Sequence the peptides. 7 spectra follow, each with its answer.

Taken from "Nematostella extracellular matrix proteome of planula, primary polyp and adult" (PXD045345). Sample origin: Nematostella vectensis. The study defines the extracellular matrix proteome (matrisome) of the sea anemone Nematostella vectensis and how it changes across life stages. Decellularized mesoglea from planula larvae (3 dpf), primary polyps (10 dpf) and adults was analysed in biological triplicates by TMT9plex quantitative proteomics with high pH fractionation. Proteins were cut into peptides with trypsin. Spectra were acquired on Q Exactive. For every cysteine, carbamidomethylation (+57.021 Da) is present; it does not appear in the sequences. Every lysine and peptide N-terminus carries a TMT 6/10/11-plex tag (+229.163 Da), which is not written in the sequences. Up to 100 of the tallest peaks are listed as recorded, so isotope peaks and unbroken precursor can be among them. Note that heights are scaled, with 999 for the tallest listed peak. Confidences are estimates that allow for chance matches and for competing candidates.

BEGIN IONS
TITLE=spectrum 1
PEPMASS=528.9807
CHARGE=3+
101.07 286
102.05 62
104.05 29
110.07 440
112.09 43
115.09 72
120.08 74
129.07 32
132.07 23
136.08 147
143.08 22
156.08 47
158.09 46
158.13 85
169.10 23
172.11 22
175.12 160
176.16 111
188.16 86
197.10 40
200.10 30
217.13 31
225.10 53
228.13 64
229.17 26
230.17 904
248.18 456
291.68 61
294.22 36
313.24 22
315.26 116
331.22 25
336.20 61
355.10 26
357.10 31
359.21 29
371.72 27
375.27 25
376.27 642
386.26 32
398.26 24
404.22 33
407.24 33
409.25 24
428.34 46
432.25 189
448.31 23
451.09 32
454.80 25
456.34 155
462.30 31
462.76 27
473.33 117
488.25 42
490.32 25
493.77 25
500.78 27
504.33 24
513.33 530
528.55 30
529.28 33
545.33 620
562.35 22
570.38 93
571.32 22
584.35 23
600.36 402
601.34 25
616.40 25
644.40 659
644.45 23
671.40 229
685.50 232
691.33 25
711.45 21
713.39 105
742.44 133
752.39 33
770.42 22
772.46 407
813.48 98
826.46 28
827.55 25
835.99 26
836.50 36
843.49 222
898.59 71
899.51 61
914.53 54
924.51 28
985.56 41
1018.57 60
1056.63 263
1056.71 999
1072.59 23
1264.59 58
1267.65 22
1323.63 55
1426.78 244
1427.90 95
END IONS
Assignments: {"376.27": "y1 +K", "513.33": "y2 +H", "600.36": "y3 +S", "671.40": "y4 +A", "336.20": "y4²⁺", "742.44": "y5 +A", "371.72": "y5²⁺", "813.48": "y6 +A", "407.24": "y6²⁺", "432.25": "b2 +AM", "545.33": "b3 +L", "644.40": "b4 +V", "772.46": "b5 +Q", "843.49": "b6 +A", "914.53": "b7 +A", "985.56": "b8 +A", "1072.59": "b9 +S", "291.68": "y3-H2O²⁺", "924.51": "y7-NH3", "462.76": "y7-NH3²⁺", "826.46": "b6-NH3", "616.40": "a4", "115.09": "int. AA-CO", "143.08": "int. AA", "172.11": "int. QA-CO", "197.10": "int. SH-CO", "200.10": "int. QA", "225.10": "int. SH", "228.13": "int. VQ", "101.07": "immonium Q", "104.05": "immonium M", "110.07": "immonium H", "230.17": "whole tag"}
Sequence: AMLVQAAASHK (confidence 99%)
Modified residues: only the fixed ones
Intensity explained: 56%
Cleavages seen: 9 of 10
Organism: Nematostella vectensis

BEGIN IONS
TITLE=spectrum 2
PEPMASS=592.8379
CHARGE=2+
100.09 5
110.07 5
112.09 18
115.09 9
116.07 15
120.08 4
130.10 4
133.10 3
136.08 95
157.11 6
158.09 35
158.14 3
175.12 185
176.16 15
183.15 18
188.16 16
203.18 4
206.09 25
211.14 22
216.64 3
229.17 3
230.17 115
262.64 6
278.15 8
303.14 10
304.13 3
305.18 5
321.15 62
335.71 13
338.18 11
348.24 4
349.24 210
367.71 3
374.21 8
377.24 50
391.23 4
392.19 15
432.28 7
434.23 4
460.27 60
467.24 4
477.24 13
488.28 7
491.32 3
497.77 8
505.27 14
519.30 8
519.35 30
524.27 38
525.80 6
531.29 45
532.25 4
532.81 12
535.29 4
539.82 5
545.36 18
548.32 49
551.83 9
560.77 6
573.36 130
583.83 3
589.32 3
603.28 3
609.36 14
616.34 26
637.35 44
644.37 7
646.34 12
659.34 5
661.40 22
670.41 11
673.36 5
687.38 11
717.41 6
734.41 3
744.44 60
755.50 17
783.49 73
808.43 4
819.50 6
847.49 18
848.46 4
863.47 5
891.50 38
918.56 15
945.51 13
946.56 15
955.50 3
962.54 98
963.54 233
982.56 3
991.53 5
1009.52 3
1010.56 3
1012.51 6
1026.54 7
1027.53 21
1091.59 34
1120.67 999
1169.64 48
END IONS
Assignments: {"175.12": "y1 +R", "338.18": "y2 +Y", "548.32": "y4 +PL", "661.40": "y5 +I", "808.43": "y6 +M(ox)", "377.24": "b1 +F", "524.27": "b2 +M(ox)", "637.35": "b3 +I", "734.41": "b4 +P", "847.49": "b5 +L", "1010.56": "b6 +Y", "157.11": "y1-H2O", "158.09": "y1-NH3", "321.15": "y2-NH3", "434.23": "y3-NH3", "531.29": "y4-NH3", "644.37": "y5-NH3", "744.44": "y6-CH4SO", "460.27": "b2-CH4SO", "573.36": "b3-CH4SO", "670.41": "b4-CH4SO", "783.49": "b5-CH4SO", "349.24": "a1", "609.36": "a3", "819.50": "a5", "982.56": "a6", "583.83": "precursor-H2O²⁺", "374.21": "int. PLY", "112.09": "immonium R-NH3", "120.08": "immonium F", "136.08": "immonium Y", "230.17": "whole tag"}
Sequence: FM(ox)IPLYR (confidence 99%)
Modified residues: oxidation on M2
Intensity explained: 41%
Cleavages seen: 6 of 6
Organism: Nematostella vectensis

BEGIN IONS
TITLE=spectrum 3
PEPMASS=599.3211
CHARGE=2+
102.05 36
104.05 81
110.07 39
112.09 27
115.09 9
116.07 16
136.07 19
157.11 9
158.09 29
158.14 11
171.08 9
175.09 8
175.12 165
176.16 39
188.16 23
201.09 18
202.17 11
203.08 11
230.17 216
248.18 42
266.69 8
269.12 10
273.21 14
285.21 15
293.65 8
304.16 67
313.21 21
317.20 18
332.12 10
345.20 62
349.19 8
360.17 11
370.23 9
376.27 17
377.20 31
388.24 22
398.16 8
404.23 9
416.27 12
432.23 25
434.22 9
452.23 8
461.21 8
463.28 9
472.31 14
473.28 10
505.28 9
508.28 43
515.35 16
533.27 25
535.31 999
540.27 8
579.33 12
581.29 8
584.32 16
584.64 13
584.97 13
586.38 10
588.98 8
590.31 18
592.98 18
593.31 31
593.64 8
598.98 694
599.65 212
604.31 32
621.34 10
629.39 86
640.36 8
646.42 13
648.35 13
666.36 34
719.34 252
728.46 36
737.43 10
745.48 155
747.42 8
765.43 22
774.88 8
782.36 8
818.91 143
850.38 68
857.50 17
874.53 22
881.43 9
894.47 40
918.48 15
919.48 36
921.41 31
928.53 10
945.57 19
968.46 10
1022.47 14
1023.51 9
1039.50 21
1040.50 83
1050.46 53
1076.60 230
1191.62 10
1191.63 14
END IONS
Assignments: {"175.12": "y1 +R", "304.16": "y2 +E", "782.36": "y6", "881.43": "y7 +V", "317.20": "b1 +S", "416.27": "b2 +V", "579.33": "b3 +Y", "666.36": "b4 +S", "765.43": "b5 +V", "894.47": "b6 +E", "1023.51": "b7 +E", "157.11": "y1-H2O", "158.09": "y1-NH3", "648.35": "b4-H2O", "747.42": "b5-H2O", "737.43": "a5", "590.31": "precursor-H2O²⁺", "102.05": "immonium E", "112.09": "immonium R-NH3", "136.07": "immonium Y", "230.17": "whole tag"}
Sequence: SVYSVEER (confidence 90%)
Modified residues: only the fixed ones
Intensity explained: 16%
Cleavages seen: 7 of 7
Organism: Nematostella vectensis

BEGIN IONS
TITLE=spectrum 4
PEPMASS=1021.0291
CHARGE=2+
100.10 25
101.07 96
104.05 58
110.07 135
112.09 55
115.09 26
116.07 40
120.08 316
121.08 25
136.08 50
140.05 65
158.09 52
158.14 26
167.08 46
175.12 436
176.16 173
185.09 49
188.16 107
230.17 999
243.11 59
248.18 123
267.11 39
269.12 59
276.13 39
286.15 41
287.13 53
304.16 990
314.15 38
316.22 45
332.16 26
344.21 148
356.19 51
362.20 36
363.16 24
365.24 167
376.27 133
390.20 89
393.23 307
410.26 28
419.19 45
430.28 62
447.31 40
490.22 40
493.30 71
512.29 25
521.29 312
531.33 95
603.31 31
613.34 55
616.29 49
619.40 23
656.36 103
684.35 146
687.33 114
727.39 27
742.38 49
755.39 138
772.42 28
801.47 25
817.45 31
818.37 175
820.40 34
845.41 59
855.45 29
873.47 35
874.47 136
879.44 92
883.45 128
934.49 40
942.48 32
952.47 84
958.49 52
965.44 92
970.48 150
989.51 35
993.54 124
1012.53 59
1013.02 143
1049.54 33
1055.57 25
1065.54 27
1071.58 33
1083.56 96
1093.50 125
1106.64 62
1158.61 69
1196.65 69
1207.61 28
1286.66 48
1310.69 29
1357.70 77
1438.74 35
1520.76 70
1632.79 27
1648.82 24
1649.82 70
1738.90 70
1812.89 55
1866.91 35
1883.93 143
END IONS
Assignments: {"175.12": "y1 +R", "304.16": "y2 +E", "419.19": "y3 +D", "490.22": "y4 +A", "603.31": "y5 +L", "845.41": "y7 +NQ", "958.49": "y8 +I", "1071.58": "y9 +L", "1158.61": "y10 +S", "1286.66": "y11 +Q", "1357.70": "y12 +A", "1520.76": "y13 +Y", "1648.82": "y14 +Q", "393.23": "b1 +Y", "521.29": "b2 +Q", "684.35": "b3 +Y", "755.39": "b4 +A", "883.45": "b5 +Q", "970.48": "b6 +S", "1083.56": "b7 +L", "1196.65": "b8 +I", "1310.69": "b9 +N", "1438.74": "b10 +Q", "158.09": "y1-NH3", "286.15": "y2-H2O", "287.13": "y2-NH3", "952.47": "b6-H2O", "365.24": "a1", "493.30": "a2", "656.36": "a3", "727.39": "a4", "855.45": "a5", "942.48": "a6", "1055.57": "a7", "243.11": "int. NQ", "356.19": "int. INQ", "363.16": "int. QYA", "101.07": "immonium Q", "112.09": "immonium R-NH3", "136.08": "immonium Y", "230.17": "whole tag"}
Sequence: YQYAQSLINQLADER (confidence 99%)
Modified residues: only the fixed ones
Intensity explained: 57%
Cleavages seen: 14 of 14

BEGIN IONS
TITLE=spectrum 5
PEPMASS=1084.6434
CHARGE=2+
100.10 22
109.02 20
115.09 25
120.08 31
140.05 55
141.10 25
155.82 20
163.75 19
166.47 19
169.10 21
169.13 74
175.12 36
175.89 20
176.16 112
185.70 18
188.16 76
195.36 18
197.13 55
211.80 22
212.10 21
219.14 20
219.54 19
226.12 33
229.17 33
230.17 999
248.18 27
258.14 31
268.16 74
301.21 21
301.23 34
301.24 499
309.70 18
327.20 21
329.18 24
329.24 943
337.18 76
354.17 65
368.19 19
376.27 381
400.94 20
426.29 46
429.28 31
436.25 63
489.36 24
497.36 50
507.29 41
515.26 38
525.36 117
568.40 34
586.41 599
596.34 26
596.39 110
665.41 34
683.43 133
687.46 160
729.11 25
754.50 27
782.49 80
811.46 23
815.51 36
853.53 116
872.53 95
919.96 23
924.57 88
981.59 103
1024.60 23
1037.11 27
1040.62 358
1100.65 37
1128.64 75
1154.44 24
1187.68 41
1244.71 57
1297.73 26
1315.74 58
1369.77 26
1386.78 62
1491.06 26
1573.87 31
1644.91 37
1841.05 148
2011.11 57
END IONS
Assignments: {"376.27": "y1 +K", "489.36": "y2 +L", "586.41": "y3 +P", "687.46": "y4 +T", "815.51": "y5 +Q", "872.53": "y6 +G", "1040.62": "y8 +PA", "1187.68": "y9 +F", "1244.71": "y10 +G", "1315.74": "y11 +A", "1386.78": "y12 +A", "329.24": "b1 +V", "426.29": "b2 +P", "525.36": "b3 +V", "596.39": "b4 +A", "683.43": "b5 +S", "782.49": "b6 +V", "853.53": "b7 +A", "924.57": "b8 +A", "981.59": "b9 +G", "1128.64": "b10 +F", "568.40": "y3-H2O", "1297.73": "y11-H2O", "1369.77": "y12-NH3", "665.41": "b5-H2O", "301.24": "a1", "497.36": "a3", "754.50": "a6", "141.10": "int. PA-CO", "169.10": "int. PA", "169.13": "int. PV-CO", "197.13": "int. PV", "226.12": "int. PAG", "258.14": "int. VAS", "268.16": "int. PVA", "329.18": "int. ASVA", "354.17": "int. PAGQ", "120.08": "immonium F", "230.17": "whole tag"}
Sequence: VPVASVAAGFPAGQTPLK (confidence 99%)
Modified residues: only the fixed ones
Intensity explained: 80%
Cleavages seen: 16 of 17
Organism: Nematostella vectensis

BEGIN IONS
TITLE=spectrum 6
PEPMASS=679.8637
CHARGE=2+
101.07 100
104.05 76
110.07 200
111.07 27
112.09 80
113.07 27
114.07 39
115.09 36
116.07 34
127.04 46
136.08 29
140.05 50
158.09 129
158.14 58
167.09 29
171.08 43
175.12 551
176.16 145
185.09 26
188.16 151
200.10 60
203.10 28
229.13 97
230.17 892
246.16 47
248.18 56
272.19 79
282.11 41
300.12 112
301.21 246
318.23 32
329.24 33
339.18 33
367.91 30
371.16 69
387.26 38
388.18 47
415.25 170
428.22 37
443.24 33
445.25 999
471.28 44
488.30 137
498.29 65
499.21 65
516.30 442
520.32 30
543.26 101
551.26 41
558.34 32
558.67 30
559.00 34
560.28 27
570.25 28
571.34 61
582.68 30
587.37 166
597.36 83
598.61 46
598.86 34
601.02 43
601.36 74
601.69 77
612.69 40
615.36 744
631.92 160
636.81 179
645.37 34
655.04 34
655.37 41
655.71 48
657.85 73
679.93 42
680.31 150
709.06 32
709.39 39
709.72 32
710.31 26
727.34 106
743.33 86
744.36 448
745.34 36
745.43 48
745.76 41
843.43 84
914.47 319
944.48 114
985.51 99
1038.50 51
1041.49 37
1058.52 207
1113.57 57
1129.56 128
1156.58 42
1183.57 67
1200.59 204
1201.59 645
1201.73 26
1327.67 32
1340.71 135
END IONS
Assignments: {"175.12": "y1 +R", "246.16": "y2 +A", "445.25": "y4 +AQ", "560.28": "y5 +D", "744.36": "y7 +PS", "843.43": "y8 +V", "944.48": "y9 +T", "1058.52": "y10 +N", "301.21": "b1 +A", "415.25": "b2 +N", "516.30": "b3 +T", "615.36": "b4 +V", "914.47": "b7 +PSD", "985.51": "b8 +A", "1113.57": "b9 +Q", "158.09": "y1-NH3", "229.13": "y2-NH3", "428.22": "y4-NH3", "727.34": "y7-NH3", "1041.49": "y10-NH3", "498.29": "b3-H2O", "597.36": "b4-H2O", "387.26": "a2", "488.30": "a3", "587.37": "a4", "185.09": "int. PS", "200.10": "int. AQ", "282.11": "int. PSD-H2O", "300.12": "int. PSD", "371.16": "int. PSDA", "499.21": "int. PSDAQ", "570.25": "int. PSDAQA", "101.07": "immonium Q", "112.09": "immonium R-NH3", "230.17": "whole tag"}
Sequence: ANTVPSDAQAR (confidence 99%)
Modified residues: only the fixed ones
Intensity explained: 61%
Cleavages seen: 9 of 10

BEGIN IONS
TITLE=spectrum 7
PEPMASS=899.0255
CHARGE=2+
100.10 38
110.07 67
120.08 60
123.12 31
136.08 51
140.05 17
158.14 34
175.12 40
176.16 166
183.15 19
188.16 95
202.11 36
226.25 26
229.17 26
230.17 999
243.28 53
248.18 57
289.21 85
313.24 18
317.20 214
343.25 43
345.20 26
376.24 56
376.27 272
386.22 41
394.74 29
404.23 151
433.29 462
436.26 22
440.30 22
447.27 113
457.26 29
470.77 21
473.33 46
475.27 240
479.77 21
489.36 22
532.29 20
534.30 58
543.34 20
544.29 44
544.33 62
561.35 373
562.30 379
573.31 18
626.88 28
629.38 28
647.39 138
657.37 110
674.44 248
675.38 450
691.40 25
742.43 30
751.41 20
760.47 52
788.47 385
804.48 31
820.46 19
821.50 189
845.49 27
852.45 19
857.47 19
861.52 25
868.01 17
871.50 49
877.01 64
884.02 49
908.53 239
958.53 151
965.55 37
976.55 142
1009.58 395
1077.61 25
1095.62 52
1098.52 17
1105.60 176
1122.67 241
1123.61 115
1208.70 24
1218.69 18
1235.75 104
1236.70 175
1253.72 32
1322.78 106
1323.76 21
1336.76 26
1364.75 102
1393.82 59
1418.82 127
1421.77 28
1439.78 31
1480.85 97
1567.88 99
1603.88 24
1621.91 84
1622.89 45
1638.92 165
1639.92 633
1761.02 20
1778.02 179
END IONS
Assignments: {"376.27": "y1 +K", "433.29": "y2 +G", "561.35": "y3 +Q", "674.44": "y4 +L", "821.50": "y5 +F", "908.53": "y6 +S", "1009.58": "y7 +T", "1122.67": "y8 +L", "1235.75": "y9 +L", "1322.78": "y10 +S", "1393.82": "y11 +A", "1480.85": "y12 +S", "317.20": "b1 +S", "404.23": "b2 +S", "475.27": "b3 +A", "562.30": "b4 +S", "675.38": "b5 +L", "788.47": "b6 +L", "976.55": "b8 +TS", "1123.61": "b9 +F", "1236.70": "b10 +L", "1364.75": "b11 +Q", "1421.77": "b12 +G", "543.34": "y3-H2O", "544.33": "y3-NH3", "804.48": "y5-NH3", "386.22": "b2-H2O", "457.26": "b3-H2O", "544.29": "b4-H2O", "657.37": "b5-H2O", "871.50": "b7-H2O", "958.53": "b8-H2O", "1105.60": "b9-H2O", "1218.69": "b10-H2O", "289.21": "a1", "376.24": "a2", "447.27": "a3", "534.30": "a4", "647.39": "a5", "760.47": "a6", "1095.62": "a9", "1208.70": "a10", "1336.76": "a11", "120.08": "immonium F", "230.17": "whole tag"}
Sequence: SSASLLTSFLQGK (confidence 99%)
Modified residues: only the fixed ones
Intensity explained: 72%
Cleavages seen: 12 of 12
Organism: Nematostella vectensis